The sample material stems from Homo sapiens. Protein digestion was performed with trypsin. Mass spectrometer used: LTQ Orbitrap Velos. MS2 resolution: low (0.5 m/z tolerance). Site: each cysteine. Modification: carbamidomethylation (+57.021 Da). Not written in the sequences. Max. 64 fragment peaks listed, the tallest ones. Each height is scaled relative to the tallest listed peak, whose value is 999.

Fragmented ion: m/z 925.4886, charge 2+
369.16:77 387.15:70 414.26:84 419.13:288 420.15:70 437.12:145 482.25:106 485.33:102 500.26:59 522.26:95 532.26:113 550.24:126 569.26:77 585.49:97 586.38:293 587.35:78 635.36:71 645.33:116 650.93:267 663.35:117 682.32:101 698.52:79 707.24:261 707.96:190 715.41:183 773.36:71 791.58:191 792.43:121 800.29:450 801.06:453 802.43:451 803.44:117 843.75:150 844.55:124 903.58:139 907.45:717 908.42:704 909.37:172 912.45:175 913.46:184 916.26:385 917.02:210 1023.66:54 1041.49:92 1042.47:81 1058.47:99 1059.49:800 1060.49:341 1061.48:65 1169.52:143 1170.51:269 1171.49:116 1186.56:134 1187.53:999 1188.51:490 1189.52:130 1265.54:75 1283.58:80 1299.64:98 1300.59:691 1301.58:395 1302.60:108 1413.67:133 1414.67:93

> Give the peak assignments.
414.26 -> y3 +TK(+4)R(+6), 485.33 -> y4 +A, 586.38 -> y5 +T, 715.41 -> y6 +E, 802.43 -> y7 +S, 1059.49 -> y9 +EQ, 1187.53 -> y10 +Q, 1300.59 -> y11 +L, 650.93 -> y11²⁺, 1413.67 -> y12 +L, 800.29 -> y13²⁺ +W, 437.12 -> b3 +YSW, 550.24 -> b4 +L, 663.35 -> b5 +L, 569.26 -> y5-NH3, 912.45 -> y8-H2O, 913.46 -> y8-NH3, 1041.49 -> y9-H2O, 1283.58 -> y11-NH3, 419.13 -> b3-H2O, 532.26 -> b4-H2O, 645.33 -> b5-H2O, 773.36 -> b6-H2O, 522.26 -> a4, 635.36 -> a5, 916.26 -> prec-H2O²⁺, 587.35 -> y5 13C, 803.44 -> y7 13C, 1060.49 -> y9 13C, 1188.51 -> y10 13C, 1301.58 -> y11 13C, 1414.67 -> y12 13C

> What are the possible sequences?
YSWLLQEQSETATK(+4)R(+6) (prob. 99%)

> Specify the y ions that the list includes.
y3, y4, y5, y6, y7, y9, y10, y11, y12 and y13.

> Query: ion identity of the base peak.
Identity of m/z 1187.53: y10 - the last 10 residues (QEQSETATKR), charge 1+.

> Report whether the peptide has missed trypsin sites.
No site was missed.

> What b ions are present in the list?
b3, b4 and b5.